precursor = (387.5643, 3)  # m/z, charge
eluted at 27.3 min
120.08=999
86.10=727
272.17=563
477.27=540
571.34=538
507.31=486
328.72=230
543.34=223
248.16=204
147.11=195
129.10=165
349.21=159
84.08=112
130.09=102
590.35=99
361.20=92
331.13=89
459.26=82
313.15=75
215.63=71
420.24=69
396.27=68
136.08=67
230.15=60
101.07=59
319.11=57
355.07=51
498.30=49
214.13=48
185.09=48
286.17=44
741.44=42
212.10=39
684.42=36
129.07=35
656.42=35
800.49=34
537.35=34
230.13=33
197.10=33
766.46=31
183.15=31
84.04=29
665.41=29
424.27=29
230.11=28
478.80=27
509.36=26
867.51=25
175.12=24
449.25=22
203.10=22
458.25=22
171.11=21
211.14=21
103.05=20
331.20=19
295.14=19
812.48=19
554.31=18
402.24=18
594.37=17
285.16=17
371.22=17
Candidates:
1. FGRPLLGATTK (confidence 99%)
Formula: C53H89N15O14
Monoisotopic mass: 1159.6713 Da
Precursor error: -0.2 ppm
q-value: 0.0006
Precursor neutral mass: 1159.671 Da
Peak annotations: Imm-K-NH3 = 84.08, Imm-L/I = 86.10, internal-GA-CO = 101.07, Imm-F = 120.08, internal-GA = 129.07, y1-H2O = 129.10, y1-NH3 = 130.09, y1 = 147.11, internal-LG = 171.11, internal-PL-CO = 183.15, internal-TT-H2O = 185.09, internal-TT = 203.10, internal-PL = 211.14, internal-GAT-H2O = 212.10, internal-GR = 214.13, internal-GAT = 230.11, y5-H2O^2 = 230.13, y2-H2O = 230.15, y2 = 248.16, b5^2 = 286.17, y3-H2O = 331.20, y3 = 349.21, b3 = 361.20, b7^2 = 371.22, y4-H2O = 402.24, y4 = 420.24, internal-GRPL = 424.27, b4 = 458.25, y5-H2O = 459.26, y5 = 477.27, y9^2 = 478.80, y10-H2O^2 = 498.30, y10^2 = 507.31, a5 = 543.34, b5-NH3 = 554.31, b5 = 571.34, y6 = 590.35, a6 = 656.42, b6 = 684.42, b7 = 741.44, y8 = 800.49, b8 = 812.48

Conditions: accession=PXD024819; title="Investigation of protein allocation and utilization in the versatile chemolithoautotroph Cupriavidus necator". Sample origin: Cupriavidus necator H16. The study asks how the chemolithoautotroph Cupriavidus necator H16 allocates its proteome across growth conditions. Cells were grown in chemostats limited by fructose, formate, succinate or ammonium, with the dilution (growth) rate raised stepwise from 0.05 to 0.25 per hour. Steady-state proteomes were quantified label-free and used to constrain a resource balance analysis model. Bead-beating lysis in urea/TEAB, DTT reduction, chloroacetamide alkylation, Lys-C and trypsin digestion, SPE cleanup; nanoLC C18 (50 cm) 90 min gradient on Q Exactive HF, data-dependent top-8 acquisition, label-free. Conditions of this sample: strain: H16 (DSM 428); genome: GCA_000009285.2; material: whole cells; setting: chemostat steady state; medium: minimal medium, ammonium limitation (fructose carbon source); dilution rate: 0.20 per hour. The peptides come from proteins digested with trypsin. Spectra from Q Exactive HF, fragmentation method HCD.